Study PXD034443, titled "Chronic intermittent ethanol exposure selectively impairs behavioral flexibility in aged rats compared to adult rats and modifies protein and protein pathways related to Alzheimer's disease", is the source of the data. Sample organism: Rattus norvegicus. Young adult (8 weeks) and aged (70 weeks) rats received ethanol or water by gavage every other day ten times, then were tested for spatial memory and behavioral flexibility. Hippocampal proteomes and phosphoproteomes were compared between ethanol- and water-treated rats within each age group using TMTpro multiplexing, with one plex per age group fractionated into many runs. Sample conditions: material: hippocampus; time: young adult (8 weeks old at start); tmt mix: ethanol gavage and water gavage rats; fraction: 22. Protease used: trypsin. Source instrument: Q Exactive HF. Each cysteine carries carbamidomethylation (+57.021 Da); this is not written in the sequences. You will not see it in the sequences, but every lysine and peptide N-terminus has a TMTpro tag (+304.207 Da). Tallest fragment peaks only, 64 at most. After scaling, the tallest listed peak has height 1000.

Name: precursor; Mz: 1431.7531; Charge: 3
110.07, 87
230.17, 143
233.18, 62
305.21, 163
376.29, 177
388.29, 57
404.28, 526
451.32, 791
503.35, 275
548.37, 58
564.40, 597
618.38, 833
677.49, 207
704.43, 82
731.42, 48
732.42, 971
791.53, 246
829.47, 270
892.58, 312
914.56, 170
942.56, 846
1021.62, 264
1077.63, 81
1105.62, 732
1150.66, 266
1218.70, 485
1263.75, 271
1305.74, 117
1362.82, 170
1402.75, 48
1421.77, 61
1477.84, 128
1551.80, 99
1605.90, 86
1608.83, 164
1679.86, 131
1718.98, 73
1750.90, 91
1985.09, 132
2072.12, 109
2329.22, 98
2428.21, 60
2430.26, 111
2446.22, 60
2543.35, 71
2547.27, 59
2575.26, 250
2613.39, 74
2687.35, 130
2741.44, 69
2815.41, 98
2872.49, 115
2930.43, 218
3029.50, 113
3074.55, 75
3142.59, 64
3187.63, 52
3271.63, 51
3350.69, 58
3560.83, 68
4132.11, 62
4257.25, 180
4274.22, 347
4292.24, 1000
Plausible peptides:
- VVDNPIYLSDMGAALTGAESHELQDVLEETNILK (near certain, 99%)
PTMs: only the fixed ones | Calculated monoisotopic mass: 4292.2383 Da | Mass error: -0.2 ppm | Bonds covered: 30 of 33 | Protein: Lon protease homolog, mitochondrial (Lonp1, Q924S5) | Protein positions: 314-347 | Stretches of unproven order: D10-M11, G17-E19
Interpreted peaks: y1 at 451.32 | y2 at 564.40 | y3 at 677.49 | y4 at 791.53 | y5 at 892.58 | y6 at 1021.62 | y7 at 1150.66 | y8 at 1263.75 | y9 at 1362.82 | y10 at 1477.84 | y11 at 1605.90 | y12 at 1718.98 | y14 at 1985.09 | y15 at 2072.12 | y18 at 2329.22 | y19 at 2430.26 | y20 at 2543.35 | b1 at 404.28 | b2 at 503.35 | b3 at 618.38 | b4 at 732.42 | b5 at 829.47 | b6 at 942.56 | b7 at 1105.62 | b8 at 1218.70 | b9 at 1305.74 | b11 at 1551.80 | b12 at 1608.83 | b13 at 1679.86 | b14 at 1750.90 | b21 at 2446.22 | b22 at 2575.26 | b10-H2O at 1402.75 | b21-H2O at 2428.21 | a1 at 376.29 | a4 at 704.43 | a6 at 914.56 | a7 at 1077.63 | a22 at 2547.27 | Imm-H at 110.07 | intact tag at 305.21